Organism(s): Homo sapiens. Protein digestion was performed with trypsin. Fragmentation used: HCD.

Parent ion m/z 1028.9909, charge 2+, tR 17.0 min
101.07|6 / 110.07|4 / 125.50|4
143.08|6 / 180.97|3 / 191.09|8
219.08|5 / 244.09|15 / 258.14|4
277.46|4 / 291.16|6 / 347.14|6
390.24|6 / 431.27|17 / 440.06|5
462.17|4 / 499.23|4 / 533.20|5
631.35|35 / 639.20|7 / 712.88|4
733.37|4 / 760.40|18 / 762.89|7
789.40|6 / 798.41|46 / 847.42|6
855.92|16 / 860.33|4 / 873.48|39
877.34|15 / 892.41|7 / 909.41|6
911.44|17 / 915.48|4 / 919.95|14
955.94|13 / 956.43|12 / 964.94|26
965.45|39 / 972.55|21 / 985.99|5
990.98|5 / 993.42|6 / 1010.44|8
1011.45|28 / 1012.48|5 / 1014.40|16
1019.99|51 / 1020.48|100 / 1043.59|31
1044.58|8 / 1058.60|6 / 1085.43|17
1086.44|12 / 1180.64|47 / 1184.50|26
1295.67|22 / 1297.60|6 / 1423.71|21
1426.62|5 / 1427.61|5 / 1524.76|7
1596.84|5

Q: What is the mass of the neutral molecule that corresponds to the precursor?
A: 2055.967 Da, which is the difference m/z − 1.00728 multiplied by 2.

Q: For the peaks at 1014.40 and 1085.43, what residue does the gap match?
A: The separation is 71.03, consistent with alanine (A) at residue mass 71.04.

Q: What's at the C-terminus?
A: K, lysine.

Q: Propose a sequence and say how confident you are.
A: SMQDATQDHAVLEAERQK
Confidence in the match: 0.99
Competing matches: -

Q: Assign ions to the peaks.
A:
101.07	Q immonium
110.07	H immonium
191.09	a2
219.08	b2
244.09	int(QD)
258.14	y2-NH3
347.14	b3
431.27	y3
462.17	b4
533.20	b5
631.35	y5
760.40	y6
762.89	y13++
789.40	y14-H2O++
798.41	y14++
847.42	y15-NH3++
855.92	y15++
873.48	y7
877.34	b8
911.44	y16-NH3++
919.95	y16++
955.94	b17++
972.55	y8
1014.40	b9
1019.99	prec-H2O++
1020.48	prec-NH3++
1043.59	y9
1085.43	b10
1180.64	y10
1184.50	b11
1295.67	y11
1297.60	b12
1423.71	y12
1426.62	b13
1524.76	y13

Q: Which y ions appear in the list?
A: y3, y5, y6, y7, y8, y9, y10, y11, y12, y13, y14, y15 and y16.